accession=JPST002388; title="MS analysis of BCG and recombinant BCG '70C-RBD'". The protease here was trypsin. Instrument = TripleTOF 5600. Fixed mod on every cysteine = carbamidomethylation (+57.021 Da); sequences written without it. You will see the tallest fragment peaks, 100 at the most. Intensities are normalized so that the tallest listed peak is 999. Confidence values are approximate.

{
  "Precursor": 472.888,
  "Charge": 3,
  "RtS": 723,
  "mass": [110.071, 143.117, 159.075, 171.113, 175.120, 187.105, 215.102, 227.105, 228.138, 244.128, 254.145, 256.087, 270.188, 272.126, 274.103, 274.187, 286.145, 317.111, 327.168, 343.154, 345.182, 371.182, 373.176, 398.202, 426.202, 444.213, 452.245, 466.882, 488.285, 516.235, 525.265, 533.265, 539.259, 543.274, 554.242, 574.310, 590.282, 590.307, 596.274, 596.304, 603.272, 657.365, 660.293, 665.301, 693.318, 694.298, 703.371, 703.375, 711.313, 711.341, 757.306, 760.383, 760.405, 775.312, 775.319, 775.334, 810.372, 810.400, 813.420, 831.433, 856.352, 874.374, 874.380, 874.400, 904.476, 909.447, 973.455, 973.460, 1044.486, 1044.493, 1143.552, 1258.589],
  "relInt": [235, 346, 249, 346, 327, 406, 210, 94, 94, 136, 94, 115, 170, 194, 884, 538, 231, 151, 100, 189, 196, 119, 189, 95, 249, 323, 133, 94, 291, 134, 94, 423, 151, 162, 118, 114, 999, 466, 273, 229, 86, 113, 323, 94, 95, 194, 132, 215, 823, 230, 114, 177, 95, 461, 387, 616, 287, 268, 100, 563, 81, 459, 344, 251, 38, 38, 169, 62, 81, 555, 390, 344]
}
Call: TGDVAVVDGSGM(+15.99)HR
Probability: 99%
Modifications: oxidation on M12
Molecular formula: C56H93N19O22S
Monoisotopic mass: 1415.6463 Da
Intensity explained: 39%
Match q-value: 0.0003
Identified fragments: 274.103 b(3), 711.313 y(7)-CH4SO, 775.312 y(7), 1143.552 y(11), 874.380 y(8), 1258.589 y(12), 175.120 y(1), 444.213 b(5), 660.293 y(6), 159.075 b(2), 426.202 b(5)-H2O, 110.071 immonium H, 286.145 DVA internal, 345.182 a(4), 272.126 GDV internal, 373.176 b(4), 973.455 y(9), 543.274 b(6), 317.111 DGSG internal, 516.235 y(4), 256.087 b(3)-H2O, 757.306 y(7)-H2O, 466.882 precursor-H2O^3, 525.265 b(6)-H2O, 603.272 y(5), 856.352 y(8)-H2O, 1044.486 y(10), 909.447 y(9)-CH4SO